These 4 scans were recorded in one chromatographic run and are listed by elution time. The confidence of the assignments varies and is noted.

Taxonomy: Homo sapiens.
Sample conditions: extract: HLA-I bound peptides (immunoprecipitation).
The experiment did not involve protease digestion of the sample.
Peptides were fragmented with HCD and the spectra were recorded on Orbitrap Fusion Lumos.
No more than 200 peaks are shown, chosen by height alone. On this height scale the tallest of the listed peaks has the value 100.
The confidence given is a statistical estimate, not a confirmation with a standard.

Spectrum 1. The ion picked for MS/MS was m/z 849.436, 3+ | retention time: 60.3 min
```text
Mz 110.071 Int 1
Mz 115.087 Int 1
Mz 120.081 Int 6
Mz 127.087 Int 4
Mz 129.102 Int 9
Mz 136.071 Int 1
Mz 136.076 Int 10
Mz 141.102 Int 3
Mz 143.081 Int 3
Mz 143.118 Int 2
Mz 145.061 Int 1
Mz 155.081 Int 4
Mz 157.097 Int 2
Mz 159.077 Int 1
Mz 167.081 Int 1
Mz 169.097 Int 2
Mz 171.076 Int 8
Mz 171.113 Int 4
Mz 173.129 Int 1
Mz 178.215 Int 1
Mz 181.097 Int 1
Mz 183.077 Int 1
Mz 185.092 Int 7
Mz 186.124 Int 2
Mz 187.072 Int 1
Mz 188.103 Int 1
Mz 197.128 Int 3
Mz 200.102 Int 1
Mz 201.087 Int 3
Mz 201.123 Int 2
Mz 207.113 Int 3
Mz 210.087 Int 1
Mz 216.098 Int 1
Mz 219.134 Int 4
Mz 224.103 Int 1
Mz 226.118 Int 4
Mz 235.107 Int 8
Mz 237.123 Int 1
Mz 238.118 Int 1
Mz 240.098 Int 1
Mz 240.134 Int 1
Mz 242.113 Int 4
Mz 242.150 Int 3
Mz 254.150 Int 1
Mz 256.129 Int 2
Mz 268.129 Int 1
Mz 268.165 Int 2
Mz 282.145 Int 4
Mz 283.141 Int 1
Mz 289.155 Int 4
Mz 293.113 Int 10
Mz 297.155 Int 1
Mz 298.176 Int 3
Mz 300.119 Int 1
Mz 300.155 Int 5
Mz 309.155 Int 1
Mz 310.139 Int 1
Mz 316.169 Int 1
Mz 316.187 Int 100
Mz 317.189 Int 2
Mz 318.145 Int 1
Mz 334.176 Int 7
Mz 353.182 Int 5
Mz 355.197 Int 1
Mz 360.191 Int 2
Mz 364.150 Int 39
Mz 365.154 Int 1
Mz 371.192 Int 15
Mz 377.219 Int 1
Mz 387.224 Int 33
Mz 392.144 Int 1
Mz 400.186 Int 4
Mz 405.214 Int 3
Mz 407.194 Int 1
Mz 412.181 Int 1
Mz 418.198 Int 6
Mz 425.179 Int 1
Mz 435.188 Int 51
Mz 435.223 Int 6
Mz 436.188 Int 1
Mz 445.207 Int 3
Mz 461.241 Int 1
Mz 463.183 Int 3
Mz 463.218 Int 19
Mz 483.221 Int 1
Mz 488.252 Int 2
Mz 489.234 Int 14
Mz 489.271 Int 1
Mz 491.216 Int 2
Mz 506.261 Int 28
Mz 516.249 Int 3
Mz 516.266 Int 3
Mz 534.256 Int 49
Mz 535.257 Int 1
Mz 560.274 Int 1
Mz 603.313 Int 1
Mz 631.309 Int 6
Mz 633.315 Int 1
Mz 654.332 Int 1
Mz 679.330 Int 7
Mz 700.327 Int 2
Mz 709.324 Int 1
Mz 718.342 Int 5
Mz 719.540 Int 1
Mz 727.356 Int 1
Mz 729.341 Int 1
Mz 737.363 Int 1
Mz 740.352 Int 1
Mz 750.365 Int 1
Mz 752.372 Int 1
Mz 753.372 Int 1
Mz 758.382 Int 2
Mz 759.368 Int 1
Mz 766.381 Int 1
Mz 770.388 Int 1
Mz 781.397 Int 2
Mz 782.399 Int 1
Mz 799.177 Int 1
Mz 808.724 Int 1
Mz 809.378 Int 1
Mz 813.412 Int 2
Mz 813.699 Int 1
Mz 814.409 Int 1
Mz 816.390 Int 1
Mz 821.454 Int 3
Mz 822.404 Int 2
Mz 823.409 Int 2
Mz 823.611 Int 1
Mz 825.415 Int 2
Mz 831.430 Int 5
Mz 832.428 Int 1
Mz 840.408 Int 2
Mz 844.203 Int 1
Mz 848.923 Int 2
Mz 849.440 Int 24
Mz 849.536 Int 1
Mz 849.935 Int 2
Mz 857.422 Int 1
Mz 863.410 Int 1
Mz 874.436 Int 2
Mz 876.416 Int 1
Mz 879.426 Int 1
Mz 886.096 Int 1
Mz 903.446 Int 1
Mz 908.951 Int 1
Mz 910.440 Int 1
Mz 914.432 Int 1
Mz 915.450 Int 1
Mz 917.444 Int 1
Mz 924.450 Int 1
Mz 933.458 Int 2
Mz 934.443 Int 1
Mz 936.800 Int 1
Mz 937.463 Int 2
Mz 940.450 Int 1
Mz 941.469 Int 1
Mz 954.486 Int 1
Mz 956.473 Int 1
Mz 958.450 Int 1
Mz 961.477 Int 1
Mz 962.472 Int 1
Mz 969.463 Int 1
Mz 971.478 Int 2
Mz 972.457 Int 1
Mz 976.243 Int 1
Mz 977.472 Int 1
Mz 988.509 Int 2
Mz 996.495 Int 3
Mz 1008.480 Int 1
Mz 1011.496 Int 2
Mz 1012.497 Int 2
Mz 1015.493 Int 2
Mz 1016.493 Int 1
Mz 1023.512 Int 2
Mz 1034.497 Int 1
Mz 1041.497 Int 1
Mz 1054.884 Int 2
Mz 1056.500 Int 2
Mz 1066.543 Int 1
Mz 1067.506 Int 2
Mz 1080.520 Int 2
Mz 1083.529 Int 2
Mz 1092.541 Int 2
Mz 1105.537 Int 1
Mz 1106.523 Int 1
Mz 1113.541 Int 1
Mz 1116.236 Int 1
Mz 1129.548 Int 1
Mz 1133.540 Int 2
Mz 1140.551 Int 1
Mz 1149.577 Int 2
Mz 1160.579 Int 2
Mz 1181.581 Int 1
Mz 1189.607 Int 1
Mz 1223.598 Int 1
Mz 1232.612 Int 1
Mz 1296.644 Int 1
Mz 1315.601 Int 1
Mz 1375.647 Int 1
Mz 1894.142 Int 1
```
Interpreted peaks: no assignments
Top hit: no reliable match
Precursor neutral mass: 2545.286 Da

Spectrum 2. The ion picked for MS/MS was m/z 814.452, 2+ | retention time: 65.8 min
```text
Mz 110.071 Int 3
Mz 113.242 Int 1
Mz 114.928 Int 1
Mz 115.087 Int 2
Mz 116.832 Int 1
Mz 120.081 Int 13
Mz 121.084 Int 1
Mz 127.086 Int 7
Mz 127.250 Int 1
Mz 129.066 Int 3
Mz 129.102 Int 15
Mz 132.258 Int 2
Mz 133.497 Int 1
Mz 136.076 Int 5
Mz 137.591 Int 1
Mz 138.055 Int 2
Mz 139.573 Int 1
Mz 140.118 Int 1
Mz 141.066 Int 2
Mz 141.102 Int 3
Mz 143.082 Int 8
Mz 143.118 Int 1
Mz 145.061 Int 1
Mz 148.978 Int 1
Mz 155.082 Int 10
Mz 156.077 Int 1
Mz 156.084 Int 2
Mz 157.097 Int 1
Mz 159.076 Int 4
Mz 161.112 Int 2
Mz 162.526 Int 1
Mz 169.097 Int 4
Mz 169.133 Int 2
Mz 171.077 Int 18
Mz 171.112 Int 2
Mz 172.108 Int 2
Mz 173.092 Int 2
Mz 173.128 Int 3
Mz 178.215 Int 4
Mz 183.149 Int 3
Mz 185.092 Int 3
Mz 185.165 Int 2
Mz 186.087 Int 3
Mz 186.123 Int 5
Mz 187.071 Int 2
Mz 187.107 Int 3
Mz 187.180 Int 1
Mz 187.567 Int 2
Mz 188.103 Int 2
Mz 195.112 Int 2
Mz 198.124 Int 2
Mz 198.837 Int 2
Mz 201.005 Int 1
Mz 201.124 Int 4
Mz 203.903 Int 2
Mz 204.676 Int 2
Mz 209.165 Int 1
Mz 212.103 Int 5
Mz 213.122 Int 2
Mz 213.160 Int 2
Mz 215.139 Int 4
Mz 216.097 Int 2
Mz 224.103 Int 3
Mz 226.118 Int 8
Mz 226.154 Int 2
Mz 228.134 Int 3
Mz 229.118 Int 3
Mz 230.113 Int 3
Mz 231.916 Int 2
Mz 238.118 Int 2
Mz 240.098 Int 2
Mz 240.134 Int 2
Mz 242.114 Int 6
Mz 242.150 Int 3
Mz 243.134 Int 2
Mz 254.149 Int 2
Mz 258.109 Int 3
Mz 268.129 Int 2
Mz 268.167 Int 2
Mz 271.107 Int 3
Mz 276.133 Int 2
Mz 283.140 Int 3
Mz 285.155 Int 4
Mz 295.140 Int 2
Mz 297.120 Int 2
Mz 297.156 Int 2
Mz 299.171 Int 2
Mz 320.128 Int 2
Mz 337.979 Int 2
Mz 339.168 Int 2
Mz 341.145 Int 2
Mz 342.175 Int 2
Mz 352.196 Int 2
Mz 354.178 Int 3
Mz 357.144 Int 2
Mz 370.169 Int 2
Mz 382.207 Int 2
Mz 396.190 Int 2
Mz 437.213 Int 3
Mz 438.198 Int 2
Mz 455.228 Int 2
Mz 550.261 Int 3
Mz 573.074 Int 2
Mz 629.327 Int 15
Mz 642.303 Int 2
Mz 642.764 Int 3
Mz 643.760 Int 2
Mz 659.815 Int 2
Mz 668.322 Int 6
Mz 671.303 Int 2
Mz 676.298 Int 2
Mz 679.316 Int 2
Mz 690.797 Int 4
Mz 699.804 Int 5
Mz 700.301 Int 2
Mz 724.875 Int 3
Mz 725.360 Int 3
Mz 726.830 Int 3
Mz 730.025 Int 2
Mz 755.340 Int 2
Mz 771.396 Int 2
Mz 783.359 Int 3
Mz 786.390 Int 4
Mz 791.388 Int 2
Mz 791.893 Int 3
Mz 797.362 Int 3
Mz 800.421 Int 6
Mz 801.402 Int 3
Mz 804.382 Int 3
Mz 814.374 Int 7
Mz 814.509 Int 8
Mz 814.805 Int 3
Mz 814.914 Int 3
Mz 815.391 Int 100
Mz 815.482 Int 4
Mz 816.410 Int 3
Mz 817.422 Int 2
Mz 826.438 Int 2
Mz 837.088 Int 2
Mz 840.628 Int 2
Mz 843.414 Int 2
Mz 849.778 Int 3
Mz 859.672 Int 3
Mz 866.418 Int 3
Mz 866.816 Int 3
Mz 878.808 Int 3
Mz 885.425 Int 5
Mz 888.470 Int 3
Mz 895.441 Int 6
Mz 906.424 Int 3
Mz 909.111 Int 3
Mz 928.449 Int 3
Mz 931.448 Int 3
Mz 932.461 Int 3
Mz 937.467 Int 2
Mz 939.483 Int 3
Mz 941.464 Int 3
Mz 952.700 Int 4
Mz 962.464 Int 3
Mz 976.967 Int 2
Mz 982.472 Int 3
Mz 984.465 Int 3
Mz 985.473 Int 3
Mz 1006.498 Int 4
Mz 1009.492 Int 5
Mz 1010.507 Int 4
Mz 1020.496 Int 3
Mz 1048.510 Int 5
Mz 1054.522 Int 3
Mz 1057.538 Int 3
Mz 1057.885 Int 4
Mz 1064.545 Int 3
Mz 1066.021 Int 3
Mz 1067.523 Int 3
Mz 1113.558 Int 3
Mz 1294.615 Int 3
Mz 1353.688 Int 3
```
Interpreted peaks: no assignments
Top hit: no reliable match
Precursor neutral mass: 1626.889 Da

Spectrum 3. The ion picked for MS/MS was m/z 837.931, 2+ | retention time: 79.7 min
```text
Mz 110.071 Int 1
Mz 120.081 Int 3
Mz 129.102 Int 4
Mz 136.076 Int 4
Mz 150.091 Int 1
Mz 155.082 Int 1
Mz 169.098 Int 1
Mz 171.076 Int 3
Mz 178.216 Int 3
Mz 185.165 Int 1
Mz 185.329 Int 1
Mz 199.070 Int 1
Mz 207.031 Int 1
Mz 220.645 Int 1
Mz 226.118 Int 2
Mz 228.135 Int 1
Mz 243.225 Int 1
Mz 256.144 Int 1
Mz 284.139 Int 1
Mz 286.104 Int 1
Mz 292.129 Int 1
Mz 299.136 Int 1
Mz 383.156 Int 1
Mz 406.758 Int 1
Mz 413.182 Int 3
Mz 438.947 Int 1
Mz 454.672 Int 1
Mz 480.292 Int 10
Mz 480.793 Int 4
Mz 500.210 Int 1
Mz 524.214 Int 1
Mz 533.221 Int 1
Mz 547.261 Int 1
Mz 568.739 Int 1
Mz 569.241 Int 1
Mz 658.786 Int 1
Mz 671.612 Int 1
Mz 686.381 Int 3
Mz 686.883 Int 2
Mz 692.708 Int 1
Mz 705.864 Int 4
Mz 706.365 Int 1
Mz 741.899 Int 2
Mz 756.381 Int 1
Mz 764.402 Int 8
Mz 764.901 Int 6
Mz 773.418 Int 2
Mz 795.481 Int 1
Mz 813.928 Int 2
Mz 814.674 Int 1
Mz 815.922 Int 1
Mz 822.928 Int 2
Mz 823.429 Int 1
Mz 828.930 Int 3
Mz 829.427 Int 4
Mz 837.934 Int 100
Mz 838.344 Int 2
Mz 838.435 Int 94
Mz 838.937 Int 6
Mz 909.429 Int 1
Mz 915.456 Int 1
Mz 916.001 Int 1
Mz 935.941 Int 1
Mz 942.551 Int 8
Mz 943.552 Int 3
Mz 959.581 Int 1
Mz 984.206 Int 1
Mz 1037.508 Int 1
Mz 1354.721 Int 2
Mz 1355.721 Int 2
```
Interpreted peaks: no assignments
Top hit: unidentified
Precursor neutral mass: 1673.847 Da

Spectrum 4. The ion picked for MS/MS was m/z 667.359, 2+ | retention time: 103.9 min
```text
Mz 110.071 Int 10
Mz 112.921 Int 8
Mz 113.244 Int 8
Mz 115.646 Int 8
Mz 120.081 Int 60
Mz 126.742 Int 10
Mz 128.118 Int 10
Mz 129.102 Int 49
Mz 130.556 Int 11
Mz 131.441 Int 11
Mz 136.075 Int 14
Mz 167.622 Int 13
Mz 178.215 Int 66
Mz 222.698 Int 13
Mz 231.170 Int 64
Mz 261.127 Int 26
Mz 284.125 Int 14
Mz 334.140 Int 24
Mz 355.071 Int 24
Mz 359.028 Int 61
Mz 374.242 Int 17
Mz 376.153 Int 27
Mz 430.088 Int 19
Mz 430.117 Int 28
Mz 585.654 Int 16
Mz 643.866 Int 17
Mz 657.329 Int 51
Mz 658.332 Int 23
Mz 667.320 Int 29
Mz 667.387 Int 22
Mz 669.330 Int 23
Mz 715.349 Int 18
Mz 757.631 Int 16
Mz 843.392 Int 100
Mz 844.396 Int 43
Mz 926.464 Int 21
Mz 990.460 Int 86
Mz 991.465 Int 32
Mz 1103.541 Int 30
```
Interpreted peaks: 843.392 b8, 990.460 b9, 231.170 y2, 120.081 imm. F, 657.329 b6, 844.396 b8 isotope, 991.465 b9 isotope, 1103.541 b10, 376.153 b3, 261.127 b2, 334.140 int(GEF), 658.332 b6 isotope, 926.464 b9-CH4SO, 374.242 int(FIL), 284.125 int(DPA)
Top hit: M(+15.99)LDPAIGEFILV [95%]
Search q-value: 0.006; Protein match: Fructose-1,6-bisphosphatase 1 (FBP1, P09467); Position in protein: 186-197; Taxon: Homo sapiens; Precursor neutral mass: 1332.703 Da; Order not shown by the fragments: M1-L2, P4-I6, G7-E8, L11-V12